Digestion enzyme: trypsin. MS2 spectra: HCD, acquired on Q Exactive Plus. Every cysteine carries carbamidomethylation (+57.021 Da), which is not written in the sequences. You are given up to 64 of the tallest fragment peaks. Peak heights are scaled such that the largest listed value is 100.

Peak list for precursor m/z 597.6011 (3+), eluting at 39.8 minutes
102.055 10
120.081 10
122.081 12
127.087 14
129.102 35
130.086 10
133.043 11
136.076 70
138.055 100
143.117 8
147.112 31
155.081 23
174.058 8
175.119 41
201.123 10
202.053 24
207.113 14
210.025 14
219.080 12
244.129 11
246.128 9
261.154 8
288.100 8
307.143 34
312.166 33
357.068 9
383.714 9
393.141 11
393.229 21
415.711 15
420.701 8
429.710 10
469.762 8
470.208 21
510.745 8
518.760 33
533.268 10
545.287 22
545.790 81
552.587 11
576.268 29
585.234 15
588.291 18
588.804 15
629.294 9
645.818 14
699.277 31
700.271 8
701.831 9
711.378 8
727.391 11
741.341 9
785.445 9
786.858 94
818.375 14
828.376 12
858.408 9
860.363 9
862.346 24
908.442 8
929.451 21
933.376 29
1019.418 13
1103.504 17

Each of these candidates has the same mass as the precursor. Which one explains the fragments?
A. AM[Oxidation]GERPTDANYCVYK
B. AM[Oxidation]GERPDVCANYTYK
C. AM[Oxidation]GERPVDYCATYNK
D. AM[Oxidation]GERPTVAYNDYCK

Chosen: D (AM[Oxidation]GERPTVAYNDYCK). Matched b and y ion counts: 4 for A, 4 for B, 5 for C and 12 for D.

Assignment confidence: firm
Fragment assignments:
786.858,y(13)++
136.076,Y immonium
129.102,y(1)-H2O
307.143,y(2)
147.112,y(1)
699.277,y(5)
933.376,y(7)
576.268,precursor-CH4SO+++
862.346,y(6)
155.081,b(2)-CH4SO
470.208,y(3)
929.451,b(9)
585.234,y(4)
219.080,b(2)
393.141,int YND
133.043,C(cam) immonium
102.055,E immonium
429.710,b(8)++
130.086,y(1)-NH3
741.341,b(7)-H2O
858.408,b(8)
420.701,b(8)-H2O++